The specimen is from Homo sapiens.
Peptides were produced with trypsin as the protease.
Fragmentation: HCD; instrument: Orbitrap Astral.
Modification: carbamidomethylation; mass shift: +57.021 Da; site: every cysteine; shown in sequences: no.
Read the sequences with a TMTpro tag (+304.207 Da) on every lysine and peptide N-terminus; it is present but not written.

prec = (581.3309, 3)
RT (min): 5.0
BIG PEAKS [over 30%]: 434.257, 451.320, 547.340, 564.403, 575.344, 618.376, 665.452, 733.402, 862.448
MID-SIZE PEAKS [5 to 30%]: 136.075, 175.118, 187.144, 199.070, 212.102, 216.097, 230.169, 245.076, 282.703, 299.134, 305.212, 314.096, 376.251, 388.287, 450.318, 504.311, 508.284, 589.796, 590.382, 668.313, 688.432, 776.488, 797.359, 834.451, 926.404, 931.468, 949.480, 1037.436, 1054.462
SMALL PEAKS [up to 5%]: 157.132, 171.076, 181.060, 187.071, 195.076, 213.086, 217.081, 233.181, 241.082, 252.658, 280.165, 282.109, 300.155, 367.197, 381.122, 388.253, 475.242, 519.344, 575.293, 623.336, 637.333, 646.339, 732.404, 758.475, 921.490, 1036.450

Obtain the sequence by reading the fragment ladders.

Converting the precursor at m/z 581.3309 (3+) to neutral mass gives 1740.971 Da.

y series, C-terminal end first, starting from the mass of water plus a proton (19.018):
y1 451.320: +432.302 = K(+304.21)
y2 564.403: +113.083 = L/I
y3 665.452: +101.049 = T
From: last y ion; to: whole peptide (MH+); difference: 1076.53 = unidentified residues

With a proton (1.007) as the starting point, the b ladder from the N-terminus reads:
b1 434.257: +433.250 = E with the terminal +304.21
b2 547.340: +113.083 = L/I
b3 618.376: +71.036 = A
b4 733.402: +115.026 = D
b5 862.448: +129.046 = E
b6 949.480: +87.032 = S

Between the cleavages of b 949.480 and y 665.452, by the precursor mass: 128.05 = Q

The peptide assignment is ELADESQTLK, for which the calculated mass is 1740.975 Da. Note that the steps do not separate L from I.

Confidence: 99%
What each peak is:
451.320 y1
564.403 y2
282.703 y2++
665.452 y3
434.257 b1
547.340 b2
618.376 b3
733.402 b4
862.448 b5
949.480 b6
776.488 y4-NH3
388.253 y4-H2O++
931.468 b6-H2O
519.344 a2
590.382 a3
834.451 a5
921.490 a6
187.071 AD internal
199.070 ES-H2O internal
216.097 SQ internal
217.081 ES internal
245.076 DE internal
300.155 LAD internal
305.212 tag ion